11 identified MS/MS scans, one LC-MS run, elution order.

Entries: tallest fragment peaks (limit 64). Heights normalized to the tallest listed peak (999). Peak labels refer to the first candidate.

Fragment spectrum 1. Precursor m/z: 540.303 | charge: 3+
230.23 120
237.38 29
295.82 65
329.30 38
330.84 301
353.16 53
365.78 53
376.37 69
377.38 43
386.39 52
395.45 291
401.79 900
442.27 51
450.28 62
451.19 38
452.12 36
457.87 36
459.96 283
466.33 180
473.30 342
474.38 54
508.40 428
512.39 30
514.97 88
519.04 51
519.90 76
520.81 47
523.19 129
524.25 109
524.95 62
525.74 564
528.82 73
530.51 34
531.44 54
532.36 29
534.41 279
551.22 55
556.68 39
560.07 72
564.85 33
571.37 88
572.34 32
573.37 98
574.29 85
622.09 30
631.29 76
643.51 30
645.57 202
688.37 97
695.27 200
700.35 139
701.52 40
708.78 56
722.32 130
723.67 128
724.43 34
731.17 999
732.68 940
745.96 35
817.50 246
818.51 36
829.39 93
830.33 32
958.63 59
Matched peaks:
y1 376.37
y2 473.30
y4 688.37
y5 817.50
b5++ 401.79
b6++ 466.33
b7++ 523.19
b3-NH3 573.37
prec-H2O+++ 534.41
y2 M+1 474.38
y5 M+1 818.51
Match: [TMT6plex]-FGRPN[Deamidated]ENTPK[TMT6plex] - highly likely, 95%
PTMs: a TMT 6/10/11-plex tag on the N-terminus, deamidation on N5 and a TMT 6/10/11-plex tag on K10
Monoisotopic mass: 1617.8881 Da
Backbone bonds with an ion: 5 of 9

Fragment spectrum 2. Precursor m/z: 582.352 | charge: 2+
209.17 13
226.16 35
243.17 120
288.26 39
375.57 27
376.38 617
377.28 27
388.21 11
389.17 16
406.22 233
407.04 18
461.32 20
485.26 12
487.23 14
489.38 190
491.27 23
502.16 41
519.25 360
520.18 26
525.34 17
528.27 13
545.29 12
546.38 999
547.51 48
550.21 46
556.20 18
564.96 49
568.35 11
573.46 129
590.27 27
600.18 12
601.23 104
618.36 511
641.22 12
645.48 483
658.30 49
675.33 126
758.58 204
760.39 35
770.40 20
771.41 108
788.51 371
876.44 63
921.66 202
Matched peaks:
y1 376.38
y2 489.38
y3 546.38
y4 645.48
y5 758.58
y6 921.66
y6++ 461.32
b2 243.17
b3 406.22
b4 519.25
b5 618.36
b6 675.33
b7 788.51
b2-NH3 226.16
b3-H2O 388.21
b3-NH3 389.17
b4-NH3 502.16
b5-NH3 601.23
b6-NH3 658.30
b7-NH3 771.41
a4 491.27
a5 590.27
a7 760.39
prec-H2O++ 573.46
y1 M+1 377.28
b3 M+1 407.04
b4 M+1 520.18
y3 M+1 547.51
Match: NQYLVGIK[TMT6plex] - almost certain, 99%
PTMs: a TMT 6/10/11-plex tag on K8
Monoisotopic mass: 1162.6913 Da
Backbone bonds with an ion: 6 of 7

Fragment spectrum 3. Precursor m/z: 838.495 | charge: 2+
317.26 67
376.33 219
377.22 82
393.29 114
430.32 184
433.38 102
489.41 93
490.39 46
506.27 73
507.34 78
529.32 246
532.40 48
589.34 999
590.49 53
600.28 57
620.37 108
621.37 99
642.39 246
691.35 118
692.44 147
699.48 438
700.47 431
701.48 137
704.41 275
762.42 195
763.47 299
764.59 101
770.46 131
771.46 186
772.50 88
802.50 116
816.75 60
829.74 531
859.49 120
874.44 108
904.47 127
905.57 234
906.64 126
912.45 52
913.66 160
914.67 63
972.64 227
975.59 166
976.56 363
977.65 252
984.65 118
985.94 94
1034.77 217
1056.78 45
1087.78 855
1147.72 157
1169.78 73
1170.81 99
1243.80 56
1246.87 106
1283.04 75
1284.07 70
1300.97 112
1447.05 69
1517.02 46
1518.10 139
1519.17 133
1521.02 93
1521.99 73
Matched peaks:
y1 376.33
y2 433.38
y3 532.40
y4 589.34
y5 704.41
y7 874.44
y8 1034.77
y9 1147.72
y10 1246.87
b1 317.26
b2 430.32
b3 529.32
b4 642.39
b5 802.50
b6 859.49
b7 972.64
b8 1087.78
b10 1243.80
b11 1300.97
prec-H2O++ 829.74
y4 M+1 590.49
Match: [TMT6plex]-SIVIC[Carbamidomethyl]GLN[Deamidated]GVGK[TMT6plex] - almost certain, 99%
PTMs: a TMT 6/10/11-plex tag on the N-terminus, carbamidomethylation on C5, deamidation on N8 and a TMT 6/10/11-plex tag on K12
Monoisotopic mass: 1674.9744 Da
Backbone bonds with an ion: 11 of 11

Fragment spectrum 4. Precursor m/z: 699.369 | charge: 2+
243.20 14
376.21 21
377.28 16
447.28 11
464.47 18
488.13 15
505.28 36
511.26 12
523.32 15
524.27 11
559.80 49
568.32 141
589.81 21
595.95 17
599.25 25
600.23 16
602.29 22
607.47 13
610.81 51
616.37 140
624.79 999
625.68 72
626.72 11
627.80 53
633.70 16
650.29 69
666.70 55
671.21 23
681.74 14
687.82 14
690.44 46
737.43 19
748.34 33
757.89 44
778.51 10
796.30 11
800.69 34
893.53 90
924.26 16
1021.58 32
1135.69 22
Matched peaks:
y4 505.28
y7 748.34
b4 650.29
b5 737.43
b7 893.53
b8 1021.58
b9 1135.69
prec-H2O++ 690.44
Match: [TMT6plex]-AYSVSGVQNIM - highly likely, 90%
PTMs: a TMT 6/10/11-plex tag on the N-terminus
Monoisotopic mass: 1396.7223 Da
Backbone bonds with an ion: 5 of 10

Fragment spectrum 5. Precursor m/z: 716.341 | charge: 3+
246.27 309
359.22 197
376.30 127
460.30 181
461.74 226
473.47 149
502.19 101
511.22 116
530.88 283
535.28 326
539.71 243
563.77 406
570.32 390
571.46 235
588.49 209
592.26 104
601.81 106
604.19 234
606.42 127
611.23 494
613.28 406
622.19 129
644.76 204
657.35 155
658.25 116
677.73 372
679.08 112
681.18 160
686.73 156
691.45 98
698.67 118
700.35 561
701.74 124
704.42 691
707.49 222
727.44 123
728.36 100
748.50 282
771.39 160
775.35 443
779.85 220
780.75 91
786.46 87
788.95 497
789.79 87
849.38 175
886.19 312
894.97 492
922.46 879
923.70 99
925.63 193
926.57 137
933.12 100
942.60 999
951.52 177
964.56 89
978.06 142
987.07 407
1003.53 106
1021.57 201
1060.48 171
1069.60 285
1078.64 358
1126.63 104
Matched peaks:
y2 246.27
y4 460.30
y5 588.49
y6 748.50
y7 849.38
y8 964.56
y9 1021.57
y9++ 511.22
y10 1078.64
y10++ 539.71
y11++ 613.28
y14++ 788.95
b5 775.35
b6 922.46
b7 1069.60
b8 1126.63
b8++ 563.77
b11++ 700.35
b15++ 951.52
b16++ 987.07
b11-H2O++ 691.45
b12-H2O++ 771.39
b15-H2O++ 942.60
b16-H2O++ 978.06
b1 or y3 359.22
b14-H2O++ or y16-H2O++ 886.19
y16++ or b14++ 894.97
Match: [TMT6plex]-Q[Deamidated]PDGFFFGGDTC[Carbamidomethyl]QTIAR - almost certain, 98%
PTMs: a TMT 6/10/11-plex tag on the N-terminus, deamidation on Q1 and carbamidomethylation on C12
Monoisotopic mass: 2145.9992 Da
Backbone bonds with an ion: 12 of 16

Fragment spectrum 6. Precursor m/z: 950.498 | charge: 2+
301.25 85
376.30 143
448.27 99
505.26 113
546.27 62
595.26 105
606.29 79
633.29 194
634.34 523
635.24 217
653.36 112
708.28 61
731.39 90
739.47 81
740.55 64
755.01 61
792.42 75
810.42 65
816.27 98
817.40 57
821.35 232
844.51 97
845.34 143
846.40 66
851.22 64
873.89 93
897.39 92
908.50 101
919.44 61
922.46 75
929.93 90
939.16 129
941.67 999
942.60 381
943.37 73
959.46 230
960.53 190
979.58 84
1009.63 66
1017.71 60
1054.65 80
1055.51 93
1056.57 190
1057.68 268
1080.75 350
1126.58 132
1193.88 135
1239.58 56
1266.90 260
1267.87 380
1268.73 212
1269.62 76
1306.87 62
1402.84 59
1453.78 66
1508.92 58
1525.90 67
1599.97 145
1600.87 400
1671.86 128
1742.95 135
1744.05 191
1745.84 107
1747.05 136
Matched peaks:
y1 376.30
y4 739.47
y5 810.42
y7 1056.57
y9 1266.90
b2 448.27
b3 505.26
b4 634.34
b5 731.39
b6 844.51
b7 959.46
a4 606.29
b4 M+1 635.24
Match: [TMT6plex]-SMGEPIN[Deamidated]MASLYK[TMT6plex] - almost certain, 98%
PTMs: a TMT 6/10/11-plex tag on the N-terminus, deamidation on N7 and a TMT 6/10/11-plex tag on K13
Monoisotopic mass: 1898.9888 Da
Backbone bonds with an ion: 9 of 12

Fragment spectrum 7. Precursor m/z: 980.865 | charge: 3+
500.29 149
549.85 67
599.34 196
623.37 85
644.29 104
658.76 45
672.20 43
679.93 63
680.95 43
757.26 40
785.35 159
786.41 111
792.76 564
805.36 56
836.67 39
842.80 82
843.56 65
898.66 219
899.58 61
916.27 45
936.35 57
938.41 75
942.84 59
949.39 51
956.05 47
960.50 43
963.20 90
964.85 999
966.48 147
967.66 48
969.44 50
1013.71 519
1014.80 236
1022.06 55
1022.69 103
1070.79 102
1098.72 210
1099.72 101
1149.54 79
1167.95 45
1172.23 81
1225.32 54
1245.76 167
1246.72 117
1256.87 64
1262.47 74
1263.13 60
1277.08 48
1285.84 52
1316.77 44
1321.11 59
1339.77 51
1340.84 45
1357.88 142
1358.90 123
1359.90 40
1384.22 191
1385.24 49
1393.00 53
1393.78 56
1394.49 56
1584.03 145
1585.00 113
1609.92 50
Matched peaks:
y6 644.29
y8 1098.72
y9 1245.76
y9++ 623.37
y12 1584.03
y12++ 792.76
y14++ 936.35
y15++ 964.85
y16++ 1022.06
y21++ 1321.11
b3 500.29
b4 599.34
b5 785.35
b6 898.66
b7 1013.71
b8 1070.79
b9 1256.87
b10 1357.88
b16++ 1149.54
b18++ 1262.47
b21++ 1384.22
b10-H2O 1339.77
b6 M+1 899.58
b7 M+1 1014.80
y8 M+1 1099.72
y9 M+1 1246.72
y12 M+1 1585.00
Match: [TMT6plex]-AAQVWLN[Deamidated]GWTPQIFPK[TMT6plex]PEAGDR - almost certain, 99%
PTMs: a TMT 6/10/11-plex tag on the N-terminus, deamidation on N7 and a TMT 6/10/11-plex tag on K16
Monoisotopic mass: 2939.5700 Da
Backbone bonds with an ion: 14 of 21

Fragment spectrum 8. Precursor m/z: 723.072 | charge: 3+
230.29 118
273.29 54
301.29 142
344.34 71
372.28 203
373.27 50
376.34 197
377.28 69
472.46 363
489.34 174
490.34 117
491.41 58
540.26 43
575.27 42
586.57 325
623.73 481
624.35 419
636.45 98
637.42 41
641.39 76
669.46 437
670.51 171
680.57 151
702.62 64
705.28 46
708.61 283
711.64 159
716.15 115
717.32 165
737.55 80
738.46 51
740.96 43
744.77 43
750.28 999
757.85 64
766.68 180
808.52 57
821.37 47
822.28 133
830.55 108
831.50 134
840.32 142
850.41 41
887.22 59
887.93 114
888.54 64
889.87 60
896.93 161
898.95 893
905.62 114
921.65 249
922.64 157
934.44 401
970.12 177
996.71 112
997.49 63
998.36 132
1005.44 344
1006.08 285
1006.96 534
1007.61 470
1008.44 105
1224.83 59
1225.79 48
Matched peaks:
y1 376.34
y2 489.34
y3 636.45
y4 737.55
y5 808.52
y6 921.65
y8++ 586.57
y11++ 750.28
y14++ 898.95
y15++ 934.44
b1 301.29
b2 372.28
b4 540.26
b5 669.46
b8 996.71
b10++ 623.73
b11++ 680.57
b12++ 716.15
b13++ 766.68
b14++ 840.32
b15++ 896.93
y11-H2O++ 740.96
a1 273.29
a2 344.34
a5 641.39
prec-H2O+++ 717.32
b2 M+1 373.27
y1 M+1 377.28
y3 M+1 637.42
b5 M+1 670.51
y6 M+1 922.64
Match: [TMT6plex]-AAPAEPTELDLATFLK[TMT6plex] and a sodium ion in place of a proton (+21.982 Da), position not fixed by the fragments - highly likely, 90%

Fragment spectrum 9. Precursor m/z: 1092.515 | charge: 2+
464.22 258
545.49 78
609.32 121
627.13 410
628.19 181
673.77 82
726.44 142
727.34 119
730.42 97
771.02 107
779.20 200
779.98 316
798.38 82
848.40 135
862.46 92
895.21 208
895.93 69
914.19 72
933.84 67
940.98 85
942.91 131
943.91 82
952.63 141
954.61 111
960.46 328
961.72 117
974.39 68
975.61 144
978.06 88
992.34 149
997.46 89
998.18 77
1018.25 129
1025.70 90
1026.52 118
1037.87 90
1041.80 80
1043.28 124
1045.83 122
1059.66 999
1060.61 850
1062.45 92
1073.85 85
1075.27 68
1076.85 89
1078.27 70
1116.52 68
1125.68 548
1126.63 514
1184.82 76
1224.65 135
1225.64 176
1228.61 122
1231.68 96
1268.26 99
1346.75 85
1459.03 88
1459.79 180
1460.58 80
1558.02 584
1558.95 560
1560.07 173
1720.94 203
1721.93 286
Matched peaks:
y4 464.22
y6 726.44
y8 954.61
y10 1125.68
y11 1224.65
b3 545.49
b7 960.46
b8 1059.66
b9 1116.52
b13 1558.02
b14 1720.94
y5-H2O 609.32
b8-H2O 1041.80
b8 M+1 1060.61
b13 M+1 1558.95
Match: [TMT6plex]-EADGNMLVGNDIVYC[Carbamidomethyl]LGD - highly likely, 90%
PTMs: a TMT 6/10/11-plex tag on the N-terminus and carbamidomethylation on C15
Monoisotopic mass: 2183.0078 Da
Backbone bonds with an ion: 8 of 17

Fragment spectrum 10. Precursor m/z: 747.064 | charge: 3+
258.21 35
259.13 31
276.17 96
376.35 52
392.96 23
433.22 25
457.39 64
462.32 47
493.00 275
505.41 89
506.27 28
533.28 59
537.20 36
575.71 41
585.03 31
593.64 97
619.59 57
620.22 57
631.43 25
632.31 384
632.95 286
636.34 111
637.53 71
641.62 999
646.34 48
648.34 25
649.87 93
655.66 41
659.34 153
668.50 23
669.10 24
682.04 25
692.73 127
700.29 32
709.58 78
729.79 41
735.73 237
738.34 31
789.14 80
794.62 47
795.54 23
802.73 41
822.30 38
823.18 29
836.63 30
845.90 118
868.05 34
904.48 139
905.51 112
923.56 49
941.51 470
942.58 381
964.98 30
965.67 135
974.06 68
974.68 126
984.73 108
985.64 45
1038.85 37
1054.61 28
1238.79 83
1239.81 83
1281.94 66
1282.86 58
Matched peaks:
y1 376.35
y2 505.41
y3 636.34
y6++ 462.32
y9 1238.79
y10++ 668.50
b6 904.48
b9++ 593.64
b11++ 709.58
b10-H2O++ 649.87
b10++ or y10-H2O++ 659.34
Match: [TMT6plex]-FEDIGLPALMTN[Deamidated]AMEK[TMT6plex] - highly likely, 85%
PTMs: a TMT 6/10/11-plex tag on the N-terminus, deamidation on N12 and a TMT 6/10/11-plex tag on K16
Monoisotopic mass: 2238.1682 Da
Backbone bonds with an ion: 8 of 15

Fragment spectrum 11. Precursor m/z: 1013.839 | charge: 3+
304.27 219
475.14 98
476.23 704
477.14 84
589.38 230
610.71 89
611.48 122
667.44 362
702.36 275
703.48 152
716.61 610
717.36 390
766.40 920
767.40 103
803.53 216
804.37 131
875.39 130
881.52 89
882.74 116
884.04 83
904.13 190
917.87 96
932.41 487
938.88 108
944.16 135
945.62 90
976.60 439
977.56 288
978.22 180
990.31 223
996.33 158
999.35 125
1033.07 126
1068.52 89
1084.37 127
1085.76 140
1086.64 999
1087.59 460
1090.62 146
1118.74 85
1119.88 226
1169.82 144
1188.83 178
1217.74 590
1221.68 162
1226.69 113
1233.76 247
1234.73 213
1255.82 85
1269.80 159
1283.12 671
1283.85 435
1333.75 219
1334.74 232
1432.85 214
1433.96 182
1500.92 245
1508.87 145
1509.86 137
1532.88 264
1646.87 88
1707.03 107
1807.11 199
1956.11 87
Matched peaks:
y2 304.27
y4 476.23
y5 589.38
y6 702.36
y7 803.53
y10 1086.64
y11 1233.76
y13 1508.87
y15 1707.03
b6 875.39
b7 976.60
b10 1333.75
b10++ 667.44
b11 1432.85
b12++ 766.40
b13 1646.87
b14 1807.11
b14++ 904.13
b19++ 1169.82
b21++ 1283.12
y10-H2O 1068.52
y4 M+1 477.14
y6 M+1 703.48
y10 M+1 1087.59
y11 M+1 1234.73
b11 M+1 1433.96
y13 M+1 1509.86
Match: [TMT6plex]-GPFQSETPFLVVDC[Carbamidomethyl]FPDATLIGDQ[Deamidated]R - highly likely, 95%
PTMs: a TMT 6/10/11-plex tag on the N-terminus, carbamidomethylation on C14 and deamidation on Q24
Monoisotopic mass: 3038.4898 Da
Backbone bonds with an ion: 13 of 24

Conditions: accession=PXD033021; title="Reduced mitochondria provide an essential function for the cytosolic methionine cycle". Sample source (organism): Paratrimastix pyriformis. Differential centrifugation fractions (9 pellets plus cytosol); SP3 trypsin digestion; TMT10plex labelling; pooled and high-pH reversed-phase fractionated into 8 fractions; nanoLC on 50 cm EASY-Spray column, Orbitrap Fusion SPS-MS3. Conditions of this sample: material: cells; tmt channels: differential centrifugation subcellular fractions (LOPIT). The proteins had been digested by trypsin. For these measurements the instrument was Orbitrap Fusion and fragmentation was done by CID. Low-resolution MS/MS; allow 0.5 m/z on fragment masses.